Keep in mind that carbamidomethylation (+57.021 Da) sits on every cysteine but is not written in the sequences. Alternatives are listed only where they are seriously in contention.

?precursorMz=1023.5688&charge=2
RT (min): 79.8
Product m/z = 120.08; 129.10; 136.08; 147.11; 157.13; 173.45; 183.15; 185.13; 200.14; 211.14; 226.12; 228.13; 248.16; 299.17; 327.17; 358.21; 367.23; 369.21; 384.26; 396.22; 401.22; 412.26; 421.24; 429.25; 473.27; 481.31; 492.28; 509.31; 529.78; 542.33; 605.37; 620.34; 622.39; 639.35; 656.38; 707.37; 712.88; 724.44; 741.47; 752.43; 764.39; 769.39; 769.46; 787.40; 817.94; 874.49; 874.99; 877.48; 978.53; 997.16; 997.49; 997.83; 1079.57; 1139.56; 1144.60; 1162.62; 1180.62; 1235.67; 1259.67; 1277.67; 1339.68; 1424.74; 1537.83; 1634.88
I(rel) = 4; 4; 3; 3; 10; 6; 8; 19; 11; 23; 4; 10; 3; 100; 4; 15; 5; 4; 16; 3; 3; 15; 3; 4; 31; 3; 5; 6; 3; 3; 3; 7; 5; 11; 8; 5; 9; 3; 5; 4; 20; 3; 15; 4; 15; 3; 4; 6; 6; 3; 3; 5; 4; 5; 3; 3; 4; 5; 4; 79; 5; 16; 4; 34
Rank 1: ALNLPLFPTTTIGSFPQTK
Probability correct: 99%
Molecular formula: C96H152N22O27; Matched intensity: 85%; Cleavages seen: 16 of 18; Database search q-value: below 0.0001; Protein match: 5-methyltetrahydropteroyltriglutamate--homocysteine S-methyltransferase (metE, A0AA86AMS5); Species: Sulfurospirillum multivorans
Fragment matches: 299.17 (b3), 1277.67 (y12), 1634.88 (y15), 473.27 (y4), 211.14 (internal-LP), 764.39 (y7), 185.13 (b2), 384.26 (a4), 1424.74 (y13), 358.21 (y3-H2O), 817.94 (y15++), 769.46 (b7), 412.26 (b4), 200.14 (internal-LN-CO), 228.13 (internal-LN), 157.13 (a2), 712.88 (y13++), 183.15 (internal-LP-CO), 620.34 (y5), 509.31 (b5), 877.48 (y8), 978.53 (y9), 707.37 (y6), 622.39 (b6), 741.47 (a7), 492.28 (b5-NH3), 1079.57 (y10), 129.10 (y1-H2O), 226.12 (internal-PQ), 1537.83 (y14), 874.99 (y16++ iso1), 1259.67 (y12-H2O), 120.08 (F immonium), 752.43 (b7-NH3), 1180.62 (y11), 327.17 (internal-PQT), 248.16 (y2), 1162.62 (y11-H2O), 481.31 (a5), 147.11 (y1), 874.49 (y16++), 605.37 (b6-NH3)

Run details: The study covers Sulfurospirillum multivorans and Sulfurospirillum cavolei NBRC 109482. Digestion enzyme: trypsin. Measured on Orbitrap Fusion (HCD).